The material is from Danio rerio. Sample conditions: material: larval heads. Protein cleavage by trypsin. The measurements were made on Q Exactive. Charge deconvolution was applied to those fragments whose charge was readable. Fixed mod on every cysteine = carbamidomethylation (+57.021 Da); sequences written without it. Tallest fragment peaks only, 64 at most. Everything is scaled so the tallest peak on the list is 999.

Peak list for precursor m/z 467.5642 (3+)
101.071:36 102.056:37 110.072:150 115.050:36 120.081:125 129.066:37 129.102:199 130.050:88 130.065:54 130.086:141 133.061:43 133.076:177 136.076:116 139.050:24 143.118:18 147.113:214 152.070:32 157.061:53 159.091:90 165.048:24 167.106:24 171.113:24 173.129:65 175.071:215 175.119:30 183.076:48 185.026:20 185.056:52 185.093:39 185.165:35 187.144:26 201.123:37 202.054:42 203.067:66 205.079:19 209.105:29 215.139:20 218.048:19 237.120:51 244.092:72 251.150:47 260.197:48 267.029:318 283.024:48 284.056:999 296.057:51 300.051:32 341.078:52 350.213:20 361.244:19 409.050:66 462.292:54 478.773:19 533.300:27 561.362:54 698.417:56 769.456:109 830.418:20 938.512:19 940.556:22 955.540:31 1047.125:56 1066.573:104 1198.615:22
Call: DSDQWAHVTTIK
How sure: 99%
PTMs: none; Elemental formula: C61H93N17O21; Mass error: -1.7 ppm; Intensity explained: 35%; Cleavages seen: 9 of 11; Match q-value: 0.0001; Taxon: Danio rerio
Marked peaks:
101.071  imm. Q
110.072  imm. H
129.102  y1-H2O
130.086  y1-NH3
147.113  y1
159.091  imm. W
175.071  a2
185.056  b2-H2O
203.067  b2
260.197  y2
361.244  y3
462.292  y4
533.300  y9-H2O^2+
561.362  y5
698.417  y6
769.456  y7
938.512  y8-NH3
955.540  y8
1066.573  y9-NH3
1198.615  y10